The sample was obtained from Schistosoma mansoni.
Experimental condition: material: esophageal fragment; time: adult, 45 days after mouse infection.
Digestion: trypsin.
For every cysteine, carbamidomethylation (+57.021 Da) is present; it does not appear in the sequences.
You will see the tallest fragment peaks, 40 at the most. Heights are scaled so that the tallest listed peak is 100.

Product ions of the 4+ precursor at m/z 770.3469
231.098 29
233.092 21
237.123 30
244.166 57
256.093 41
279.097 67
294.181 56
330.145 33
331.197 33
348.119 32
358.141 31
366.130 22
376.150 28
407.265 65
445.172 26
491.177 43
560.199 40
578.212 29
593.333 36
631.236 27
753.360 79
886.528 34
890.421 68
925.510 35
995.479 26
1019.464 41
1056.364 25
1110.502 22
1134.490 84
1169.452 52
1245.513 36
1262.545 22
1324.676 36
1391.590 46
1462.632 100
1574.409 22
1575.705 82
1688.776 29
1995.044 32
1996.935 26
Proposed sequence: ETYDSAVEEGHTAILAEQDEHCADLFK, secure, 99%
PTMs: only the fixed ones | Molecular formula: C131H196N34O50S | Theoretical neutral mass: 3077.3560 Da | Precursor mass error: +0.8 ppm | Matched intensity: 59% | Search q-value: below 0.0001 | From protein: Putative vacuolar protein sorting 26, vps26 (A0A3Q0KV65) | Protein positions: 93-119 | Taxon: Schistosoma mansoni | Precursor neutral mass: 3077.358 Da | Residues the ladder does not order: E1-T2, Y3-I14, A23-D24, F26-K27
What each peak is: 231.098 (b2) | 279.097 (int. YD) | 294.181 (y2) | 348.119 (int. YDS-18) | 366.130 (int. YDS) | 376.150 (b3-18) | 407.265 (y3) | 491.177 (b4-18) | 578.212 (b5-18) | 593.333 (y5) | 753.360 (y6) | 890.421 (y7) | 1019.464 (y8) | 1134.490 (y9) | 1245.513 (y10-17) | 1262.545 (y10) | 1391.590 (y11) | 1462.632 (y12) | 1575.705 (y13)